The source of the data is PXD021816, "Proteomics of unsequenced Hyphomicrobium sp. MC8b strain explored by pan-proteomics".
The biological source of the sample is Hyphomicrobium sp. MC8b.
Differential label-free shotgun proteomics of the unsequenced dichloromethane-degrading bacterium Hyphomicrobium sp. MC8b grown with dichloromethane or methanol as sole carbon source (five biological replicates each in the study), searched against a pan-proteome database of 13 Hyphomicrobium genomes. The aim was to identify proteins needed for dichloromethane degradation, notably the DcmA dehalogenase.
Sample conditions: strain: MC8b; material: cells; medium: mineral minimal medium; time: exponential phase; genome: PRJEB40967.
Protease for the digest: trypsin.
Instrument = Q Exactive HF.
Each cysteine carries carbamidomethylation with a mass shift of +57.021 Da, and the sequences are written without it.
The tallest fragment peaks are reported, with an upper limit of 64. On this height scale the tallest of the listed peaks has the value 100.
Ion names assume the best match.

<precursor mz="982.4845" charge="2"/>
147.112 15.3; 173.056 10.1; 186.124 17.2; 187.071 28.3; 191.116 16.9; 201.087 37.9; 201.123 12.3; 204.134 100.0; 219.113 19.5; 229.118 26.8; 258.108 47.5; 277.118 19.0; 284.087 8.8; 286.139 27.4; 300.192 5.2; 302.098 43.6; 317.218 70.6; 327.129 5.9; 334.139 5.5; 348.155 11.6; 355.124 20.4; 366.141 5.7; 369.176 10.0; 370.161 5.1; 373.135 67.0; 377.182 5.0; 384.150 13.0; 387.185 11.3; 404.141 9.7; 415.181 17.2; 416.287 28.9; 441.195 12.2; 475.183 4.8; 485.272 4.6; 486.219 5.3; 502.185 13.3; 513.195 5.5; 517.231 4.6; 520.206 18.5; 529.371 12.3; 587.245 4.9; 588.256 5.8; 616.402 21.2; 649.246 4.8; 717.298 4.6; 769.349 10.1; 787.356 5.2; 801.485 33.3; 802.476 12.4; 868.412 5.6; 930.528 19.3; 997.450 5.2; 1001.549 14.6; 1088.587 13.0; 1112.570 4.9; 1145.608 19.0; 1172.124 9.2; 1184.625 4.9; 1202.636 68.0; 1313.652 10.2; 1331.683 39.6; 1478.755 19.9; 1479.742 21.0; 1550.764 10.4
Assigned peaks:
* 147.112 = y1
* 173.056 = int(DG)
* 186.124 = y2-H2O
* 187.071 = int(GE)
* 191.116 = int(AF-CO)
* 201.087 = int(EA)
* 201.123 = a2
* 204.134 = y2
* 219.113 = int(AF)
* 229.118 = b2
* 258.108 = int(GEA)
* 277.118 = int(FE)
* 284.087 = int(DGE-H2O)
* 286.139 = b3
* 300.192 = y3-NH3
* 302.098 = int(DGE)
* 317.218 = y3
* 334.139 = int(FEG)
* 348.155 = int(EAF)
* 373.135 = int(DGEA)
* 387.185 = a4
* 415.181 = b4
* 416.287 = y4
* 486.219 = b5
* 529.371 = y5
* 616.402 = y6
* 801.485 = y8
* 868.412 = y18^2
* 930.528 = y9
* 1001.549 = y10
* 1088.587 = y11
* 1145.608 = y12
* 1184.625 = y13-H2O
* 1202.636 = y13
* 1313.652 = y14-H2O
* 1331.683 = y14
* 1478.755 = y15
Putative peptide: IDGEAFEGGSAEGQSLVIGK
How sure: almost certain, 99%
Elemental formula: C84H134N22O32; Monoisotopic mass: 1962.9535 Da; Explained intensity: 80%; Cleavages seen: 17 of 19; From protein: Trigger factor (tig, A0A1I7NGF0); Protein positions: 182-201; Neutral mass: 1962.954 Da; Order not fixed by the main ion series: I1-D2, G13-Q14